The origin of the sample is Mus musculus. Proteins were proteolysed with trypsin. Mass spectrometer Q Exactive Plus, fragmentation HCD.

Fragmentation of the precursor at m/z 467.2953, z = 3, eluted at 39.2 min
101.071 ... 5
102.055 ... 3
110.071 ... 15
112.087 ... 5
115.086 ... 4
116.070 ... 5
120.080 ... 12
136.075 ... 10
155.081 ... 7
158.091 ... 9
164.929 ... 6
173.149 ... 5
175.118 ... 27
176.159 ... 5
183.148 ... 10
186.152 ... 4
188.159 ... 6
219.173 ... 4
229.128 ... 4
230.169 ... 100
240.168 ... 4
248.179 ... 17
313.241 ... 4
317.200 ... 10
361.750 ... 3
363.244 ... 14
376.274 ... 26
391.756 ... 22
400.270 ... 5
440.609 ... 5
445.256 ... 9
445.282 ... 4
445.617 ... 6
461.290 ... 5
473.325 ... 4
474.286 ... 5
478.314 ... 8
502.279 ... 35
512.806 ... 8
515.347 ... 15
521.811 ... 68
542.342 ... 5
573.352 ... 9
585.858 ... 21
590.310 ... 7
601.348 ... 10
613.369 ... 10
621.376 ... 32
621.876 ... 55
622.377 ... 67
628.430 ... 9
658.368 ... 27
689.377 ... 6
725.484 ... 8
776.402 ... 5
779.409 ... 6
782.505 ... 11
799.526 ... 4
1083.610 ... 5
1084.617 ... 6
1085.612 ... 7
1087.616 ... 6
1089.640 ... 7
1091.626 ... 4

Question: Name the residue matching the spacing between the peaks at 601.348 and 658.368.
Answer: Here the gap is 57.020, a match for glycine (G) with its residue mass of 57.021.

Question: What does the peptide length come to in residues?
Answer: It contains 9 residues.

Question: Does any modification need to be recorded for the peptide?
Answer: Yes, modified as follows: a TMT 6/10/11-plex tag on the N-terminus and a TMT 6/10/11-plex tag on K9.

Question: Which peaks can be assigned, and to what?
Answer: {"376.274": "y1 +K(tmt)", "799.526": "y5", "400.270": "y5++", "478.314": "y7++ +GV", "542.342": "y8++ +Q", "317.200": "b1 +(tmt)-S", "445.256": "b2 +Q", "502.279": "b3 +G", "601.348": "b4 +V", "658.368": "b5 +G", "512.806": "b8++ +PIR", "515.347": "y2-NH3", "628.430": "y3-NH3", "725.484": "y4-NH3", "363.244": "y4-NH3++", "782.505": "y5-NH3", "391.756": "y5-NH3++", "474.286": "a3", "573.352": "a4", "461.290": "p-H2O+++", "101.071": "immonium Q", "112.087": "immonium R-NH3", "230.169": "cleaved tag"}

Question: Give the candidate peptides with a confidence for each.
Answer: (tmt)-SQGVGPIRK(tmt) (99%)

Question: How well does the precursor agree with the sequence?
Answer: Theoretical m/z 467.2977; mass error -5.1 ppm.